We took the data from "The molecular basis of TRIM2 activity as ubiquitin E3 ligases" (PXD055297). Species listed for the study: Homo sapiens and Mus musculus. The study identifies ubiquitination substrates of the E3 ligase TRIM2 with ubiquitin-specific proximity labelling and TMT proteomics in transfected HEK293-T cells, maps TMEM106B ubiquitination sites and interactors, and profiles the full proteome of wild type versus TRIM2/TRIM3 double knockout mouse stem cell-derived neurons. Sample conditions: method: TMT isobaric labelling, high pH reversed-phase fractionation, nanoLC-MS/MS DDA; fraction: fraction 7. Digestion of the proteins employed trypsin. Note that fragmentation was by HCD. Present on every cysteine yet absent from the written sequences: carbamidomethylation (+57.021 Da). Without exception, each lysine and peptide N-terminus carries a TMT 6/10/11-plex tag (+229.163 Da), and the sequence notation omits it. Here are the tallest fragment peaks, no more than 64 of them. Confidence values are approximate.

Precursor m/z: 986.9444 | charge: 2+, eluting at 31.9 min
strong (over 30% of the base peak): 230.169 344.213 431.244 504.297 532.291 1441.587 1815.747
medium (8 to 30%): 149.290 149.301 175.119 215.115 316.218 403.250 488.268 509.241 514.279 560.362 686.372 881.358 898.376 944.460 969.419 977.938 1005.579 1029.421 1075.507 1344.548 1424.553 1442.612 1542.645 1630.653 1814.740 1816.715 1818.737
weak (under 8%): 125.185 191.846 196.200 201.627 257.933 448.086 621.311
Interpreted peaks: {"175.119": "y1 +R", "509.241": "y5", "898.376": "y10", "1029.421": "y11 +M", "1344.548": "y16", "1441.587": "y17 +P", "1542.645": "y18 +T", "344.213": "b1 +N", "431.244": "b2 +S", "532.291": "b3 +T", "686.372": "b5 +PG", "944.460": "b9", "1075.507": "b10 +M", "215.115": "y2-NH3", "881.358": "y10-NH3", "1424.553": "y17-NH3", "514.279": "b3-H2O", "316.218": "a1", "403.250": "a2", "504.297": "a3", "977.938": "precursor-H2O²⁺", "230.169": "tag ion"}
Assignment: NSTPGGGSGMGGSGMGGYGR (prob. 90%)
Chemical formula: C75[13C]4H126N25[15N]O29S2
Matched intensity: 69%
Residues the ladder does not order: G6-G9, G11-M15, G16-G19